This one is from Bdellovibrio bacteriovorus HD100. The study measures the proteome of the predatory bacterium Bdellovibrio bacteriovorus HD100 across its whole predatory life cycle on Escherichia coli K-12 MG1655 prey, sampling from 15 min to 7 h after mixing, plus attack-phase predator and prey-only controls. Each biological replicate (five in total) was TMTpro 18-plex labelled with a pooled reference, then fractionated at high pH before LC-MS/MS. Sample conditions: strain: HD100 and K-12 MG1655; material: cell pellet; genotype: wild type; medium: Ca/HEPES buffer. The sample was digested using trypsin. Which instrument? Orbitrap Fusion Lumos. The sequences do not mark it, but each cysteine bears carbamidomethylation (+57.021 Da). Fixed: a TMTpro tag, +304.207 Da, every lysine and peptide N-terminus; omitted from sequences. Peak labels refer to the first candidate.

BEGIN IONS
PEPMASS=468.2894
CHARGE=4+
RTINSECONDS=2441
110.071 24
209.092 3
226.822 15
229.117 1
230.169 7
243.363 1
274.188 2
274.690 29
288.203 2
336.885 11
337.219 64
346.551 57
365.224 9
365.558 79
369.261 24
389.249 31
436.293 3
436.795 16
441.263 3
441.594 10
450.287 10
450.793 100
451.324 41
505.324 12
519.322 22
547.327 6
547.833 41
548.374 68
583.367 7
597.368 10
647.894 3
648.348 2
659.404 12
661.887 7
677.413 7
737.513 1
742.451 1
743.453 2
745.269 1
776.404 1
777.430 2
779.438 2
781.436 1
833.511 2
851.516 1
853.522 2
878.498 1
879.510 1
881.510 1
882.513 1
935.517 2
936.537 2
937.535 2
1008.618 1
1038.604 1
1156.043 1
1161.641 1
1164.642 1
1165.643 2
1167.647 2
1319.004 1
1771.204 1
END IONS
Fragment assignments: y1 (451.324); y2 (548.374); y2++ (274.690); y3 (677.413); y5 (833.511); b1 (737.513); b1++ (369.261); b2++ (450.793); b3++ (519.322); b3+++ (346.551); b4++ (547.833); b4+++ (365.558); b5++ (597.368); b6++ (661.887); b6+++ (441.594); y3-H2O (659.404); internal-VE (229.117); Imm-H (110.071)
Candidate: KYHGVEPK (99%)
Modifications: only the fixed ones | Chemical formula: C68[13C]21H143N15[15N]6O21 | Mass error: -0.5 ppm | Share of listed intensity explained: 69% | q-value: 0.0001 | Protein match: Aminopeptidase N (pepN, Q6MK88) | Precursor neutral mass: 1869.128 Da